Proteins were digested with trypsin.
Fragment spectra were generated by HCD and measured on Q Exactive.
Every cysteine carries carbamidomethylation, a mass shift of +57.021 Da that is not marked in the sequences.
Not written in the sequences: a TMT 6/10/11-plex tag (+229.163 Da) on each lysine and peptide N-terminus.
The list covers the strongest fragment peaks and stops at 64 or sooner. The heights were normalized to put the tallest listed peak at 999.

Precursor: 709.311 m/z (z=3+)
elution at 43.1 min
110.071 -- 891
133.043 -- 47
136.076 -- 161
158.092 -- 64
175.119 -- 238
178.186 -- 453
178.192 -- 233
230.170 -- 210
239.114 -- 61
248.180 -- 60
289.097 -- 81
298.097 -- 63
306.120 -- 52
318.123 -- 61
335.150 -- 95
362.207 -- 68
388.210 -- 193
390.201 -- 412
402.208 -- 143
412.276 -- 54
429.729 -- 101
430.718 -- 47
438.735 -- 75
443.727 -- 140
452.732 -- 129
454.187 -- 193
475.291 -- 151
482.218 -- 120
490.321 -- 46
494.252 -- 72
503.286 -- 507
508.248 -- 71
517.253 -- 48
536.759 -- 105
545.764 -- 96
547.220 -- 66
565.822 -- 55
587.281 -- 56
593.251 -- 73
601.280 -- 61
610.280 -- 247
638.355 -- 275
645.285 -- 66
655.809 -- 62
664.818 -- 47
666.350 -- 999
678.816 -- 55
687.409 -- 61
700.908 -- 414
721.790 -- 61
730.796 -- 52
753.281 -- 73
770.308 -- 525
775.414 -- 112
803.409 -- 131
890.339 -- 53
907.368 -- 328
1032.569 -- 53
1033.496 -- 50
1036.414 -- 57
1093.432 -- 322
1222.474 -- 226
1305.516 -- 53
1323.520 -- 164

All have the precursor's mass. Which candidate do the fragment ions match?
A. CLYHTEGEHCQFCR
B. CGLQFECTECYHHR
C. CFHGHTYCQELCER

A
b and y ions that find a matching peak: 23 for A, 2 for B and 2 for C.

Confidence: high
Fragment ions: immonium H = 110.071, immonium C(cam) = 133.043, immonium Y = 136.076, y_1-17 = 158.092, y_1 = 175.119, intact tag = 230.170, HT internal = 239.114, CQ internal = 289.097, HC internal = 298.097, y_2-17 = 318.123, y_2 = 335.150, a_1 = 362.207, b_1 = 390.201, b_4^2+ = 402.208, b_5-18^2+ = 443.727, b_5^2+ = 452.732, y_6^2+ = 454.187, a_2 = 475.291, y_3 = 482.218, b_2 = 503.286, b_6-18^2+ = 508.248, b_6^2+ = 517.253, b_7-18^2+ = 536.759, b_7^2+ = 545.764, y_8^2+ = 547.220, y_4-17 = 593.251, b_8-18^2+ = 601.280, y_4 = 610.280, a_3 = 638.355, b_3 = 666.350, b_9^2+ = 678.816, y_11-18^2+ = 721.790, y_11^2+ = 730.796, y_5-17 = 753.281, y_5 = 770.308, a_4 = 775.414, b_4 = 803.409, y_6-17 = 890.339, y_6 = 907.368, b_6 = 1033.496, y_7 = 1036.414, y_8 = 1093.432, y_9 = 1222.474, y_10-18 = 1305.516, y_10 = 1323.520